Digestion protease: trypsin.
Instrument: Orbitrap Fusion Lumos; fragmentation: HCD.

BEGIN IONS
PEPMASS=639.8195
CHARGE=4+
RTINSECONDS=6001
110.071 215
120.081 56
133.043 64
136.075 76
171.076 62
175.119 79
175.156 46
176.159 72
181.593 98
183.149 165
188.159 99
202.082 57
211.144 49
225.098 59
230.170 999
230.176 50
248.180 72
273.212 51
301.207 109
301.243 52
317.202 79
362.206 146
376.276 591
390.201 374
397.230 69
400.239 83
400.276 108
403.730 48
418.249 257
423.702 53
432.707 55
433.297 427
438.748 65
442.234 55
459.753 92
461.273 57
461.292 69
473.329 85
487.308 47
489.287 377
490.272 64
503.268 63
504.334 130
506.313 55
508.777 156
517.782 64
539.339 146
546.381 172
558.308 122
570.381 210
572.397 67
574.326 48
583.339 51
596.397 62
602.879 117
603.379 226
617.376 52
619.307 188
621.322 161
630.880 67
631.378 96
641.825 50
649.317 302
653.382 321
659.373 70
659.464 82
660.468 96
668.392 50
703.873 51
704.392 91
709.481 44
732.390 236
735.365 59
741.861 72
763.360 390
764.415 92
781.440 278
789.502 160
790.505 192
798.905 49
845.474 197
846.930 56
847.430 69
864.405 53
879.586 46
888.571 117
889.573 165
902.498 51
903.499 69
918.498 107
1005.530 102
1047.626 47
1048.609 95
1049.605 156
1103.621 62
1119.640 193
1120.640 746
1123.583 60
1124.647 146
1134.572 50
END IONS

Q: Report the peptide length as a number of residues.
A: A total of 18 residues.

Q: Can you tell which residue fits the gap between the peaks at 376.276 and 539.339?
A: They sit 163.063 apart, and that matches tyrosine (Y) (residue mass 163.063).

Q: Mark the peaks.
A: 376.276 -> y(1); 539.339 -> y(2); 653.382 -> y(3); 781.440 -> y(4); 918.498 -> y(5); 459.753 -> y(5)^2+; 1005.530 -> y(6); 503.268 -> y(6)^2+; 1134.572 -> y(7); 741.861 -> y(10)^2+; 846.930 -> y(12)^2+; 317.202 -> b(1); 418.249 -> b(2); 489.287 -> b(3); 649.317 -> b(4); 763.360 -> b(5); 864.405 -> b(6); 764.415 -> y(4)-NH3; 400.239 -> b(2)-H2O; 461.292 -> a(3); 621.322 -> a(4); 735.365 -> a(5); 110.071 -> immonium H; 120.081 -> immonium F; 133.043 -> immonium C(cam); 136.075 -> immonium Y; 230.170 -> whole tag; 847.430 -> y(12)^2+ M+1

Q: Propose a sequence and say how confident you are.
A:
- (+229.16)-STAC(+57.02)NTPLSNFESHQNYK(+229.16): 99%